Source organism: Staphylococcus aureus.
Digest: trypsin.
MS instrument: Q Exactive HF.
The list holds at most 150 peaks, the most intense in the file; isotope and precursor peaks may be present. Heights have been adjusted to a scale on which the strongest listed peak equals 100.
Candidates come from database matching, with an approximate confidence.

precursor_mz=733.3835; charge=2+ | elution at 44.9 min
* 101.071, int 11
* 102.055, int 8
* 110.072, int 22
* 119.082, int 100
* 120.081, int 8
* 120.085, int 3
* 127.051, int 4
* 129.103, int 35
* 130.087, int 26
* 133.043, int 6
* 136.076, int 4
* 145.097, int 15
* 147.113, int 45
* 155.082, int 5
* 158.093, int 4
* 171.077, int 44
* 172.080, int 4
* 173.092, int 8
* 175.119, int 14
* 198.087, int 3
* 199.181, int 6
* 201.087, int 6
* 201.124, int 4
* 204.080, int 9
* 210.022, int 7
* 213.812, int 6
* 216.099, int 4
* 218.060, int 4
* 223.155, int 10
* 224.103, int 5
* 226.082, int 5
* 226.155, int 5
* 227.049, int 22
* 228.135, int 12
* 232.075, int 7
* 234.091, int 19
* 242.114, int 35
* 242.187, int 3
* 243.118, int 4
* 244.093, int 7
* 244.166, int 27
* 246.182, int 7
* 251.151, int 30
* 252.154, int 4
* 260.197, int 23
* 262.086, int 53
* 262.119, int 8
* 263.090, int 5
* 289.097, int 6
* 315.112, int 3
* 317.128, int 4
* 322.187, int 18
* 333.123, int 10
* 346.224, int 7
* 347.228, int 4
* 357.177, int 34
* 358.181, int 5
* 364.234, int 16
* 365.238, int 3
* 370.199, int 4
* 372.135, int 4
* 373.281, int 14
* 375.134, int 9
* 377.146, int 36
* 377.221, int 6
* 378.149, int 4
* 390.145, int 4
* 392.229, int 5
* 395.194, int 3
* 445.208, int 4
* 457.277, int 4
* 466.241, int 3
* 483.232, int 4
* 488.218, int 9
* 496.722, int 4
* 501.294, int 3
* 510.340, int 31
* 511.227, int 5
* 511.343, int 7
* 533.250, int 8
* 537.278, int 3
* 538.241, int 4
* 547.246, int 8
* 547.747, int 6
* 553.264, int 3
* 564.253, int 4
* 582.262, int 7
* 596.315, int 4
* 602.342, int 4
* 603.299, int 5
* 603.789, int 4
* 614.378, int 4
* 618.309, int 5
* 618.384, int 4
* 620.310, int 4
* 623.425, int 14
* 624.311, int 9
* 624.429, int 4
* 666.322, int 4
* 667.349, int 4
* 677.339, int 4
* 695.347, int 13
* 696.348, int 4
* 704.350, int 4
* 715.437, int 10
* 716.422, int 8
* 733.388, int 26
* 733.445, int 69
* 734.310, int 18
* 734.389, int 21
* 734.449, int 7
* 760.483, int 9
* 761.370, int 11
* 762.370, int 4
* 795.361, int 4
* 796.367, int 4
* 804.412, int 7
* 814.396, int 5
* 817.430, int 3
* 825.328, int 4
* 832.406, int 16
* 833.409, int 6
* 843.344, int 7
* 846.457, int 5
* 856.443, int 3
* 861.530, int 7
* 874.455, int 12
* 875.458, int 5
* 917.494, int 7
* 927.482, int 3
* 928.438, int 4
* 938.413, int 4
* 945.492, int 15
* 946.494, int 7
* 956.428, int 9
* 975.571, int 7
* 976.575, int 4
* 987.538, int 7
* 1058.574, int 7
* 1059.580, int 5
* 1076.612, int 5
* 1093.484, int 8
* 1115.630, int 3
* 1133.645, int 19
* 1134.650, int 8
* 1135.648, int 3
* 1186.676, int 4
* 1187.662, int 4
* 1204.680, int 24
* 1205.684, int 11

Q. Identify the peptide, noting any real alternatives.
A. TC(+57.02)AGTNTHLHLIK (confidence 99%)

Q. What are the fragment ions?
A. 110.07 is H immonium | 129.10 is y1-18 | 130.09 is y1-17 | 133.04 is C(cam) immonium | 147.11 is y1 | 234.09 is a2 | 242.19 is y2-18 | 260.20 is y2 | 262.09 is b2 | 263.09 is b2 iso1 | 289.10 is int(C(+57.02)AG) | 315.11 is b3-18 | 333.12 is b3 | 364.23 is int(LHL) | 365.24 is int(LHL) iso1 | 372.14 is b4-18 | 373.28 is y3 | 390.15 is b4 | 466.24 is int(NTHL) | 501.29 is int(HLHL) | 510.34 is y4 | 511.34 is y4 iso1 | 538.24 is b10-18^2 | 547.25 is b10^2 | 547.75 is b10^2 iso1 | 603.79 is b11^2 | 623.43 is y5 | 624.43 is y5 iso1 | 733.39 is parent^2 | 760.48 is y6 | 825.33 is b8-18 | 843.34 is b8 | 861.53 is y7 | 928.44 is a9 | 938.41 is b9-18 | 956.43 is b9 | 975.57 is y8 | 976.58 is y8 iso1 | 1093.48 is b10 | 1115.63 is y10-18 | 1133.65 is y10 | 1134.65 is y10 iso1 | 1135.65 is y10 iso2 | 1186.68 is y11-18 | 1187.66 is y11-17 | 1204.68 is y11 | 1205.68 is y11 iso1

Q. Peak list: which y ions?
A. y1, y2, y3, y4, y5, y6, y7, y8, y10 and y11.

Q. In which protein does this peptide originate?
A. Putative tRNA (cytidine(34)-2'-O)-methyltransferase (trmL, A0A6B0C4L8), residues 22 to 34.

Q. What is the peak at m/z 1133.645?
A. m/z 1133.645 is y10: the last 10 residues (GTNTHLHLIK), charge 1+.